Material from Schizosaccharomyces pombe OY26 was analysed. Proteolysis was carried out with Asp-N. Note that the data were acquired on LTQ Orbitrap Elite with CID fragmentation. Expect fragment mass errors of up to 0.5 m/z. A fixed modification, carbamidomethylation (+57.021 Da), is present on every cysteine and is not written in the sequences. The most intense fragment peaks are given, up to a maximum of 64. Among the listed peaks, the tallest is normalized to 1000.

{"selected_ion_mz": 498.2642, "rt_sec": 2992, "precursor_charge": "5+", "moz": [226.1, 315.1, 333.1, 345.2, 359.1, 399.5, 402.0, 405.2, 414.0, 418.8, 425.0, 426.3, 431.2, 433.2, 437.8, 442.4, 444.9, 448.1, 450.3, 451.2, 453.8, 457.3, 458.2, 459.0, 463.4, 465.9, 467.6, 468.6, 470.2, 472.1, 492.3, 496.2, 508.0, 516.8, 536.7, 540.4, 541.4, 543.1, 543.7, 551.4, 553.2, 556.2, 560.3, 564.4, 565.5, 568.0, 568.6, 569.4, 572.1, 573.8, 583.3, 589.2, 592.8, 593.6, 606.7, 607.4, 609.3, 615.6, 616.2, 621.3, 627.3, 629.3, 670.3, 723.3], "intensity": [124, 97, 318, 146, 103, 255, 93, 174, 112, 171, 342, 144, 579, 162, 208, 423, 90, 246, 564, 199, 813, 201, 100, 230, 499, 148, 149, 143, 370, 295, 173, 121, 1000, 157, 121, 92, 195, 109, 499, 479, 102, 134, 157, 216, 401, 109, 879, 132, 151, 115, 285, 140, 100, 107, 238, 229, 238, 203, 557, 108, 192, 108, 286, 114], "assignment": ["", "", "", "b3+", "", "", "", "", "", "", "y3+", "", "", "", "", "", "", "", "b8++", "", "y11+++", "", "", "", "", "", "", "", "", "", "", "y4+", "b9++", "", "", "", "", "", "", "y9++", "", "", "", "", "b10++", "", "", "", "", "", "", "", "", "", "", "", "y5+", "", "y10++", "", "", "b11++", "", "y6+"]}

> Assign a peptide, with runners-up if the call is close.
DTKEGRIVDDKELKHNIASRY
Confidence in the match: firm, 99%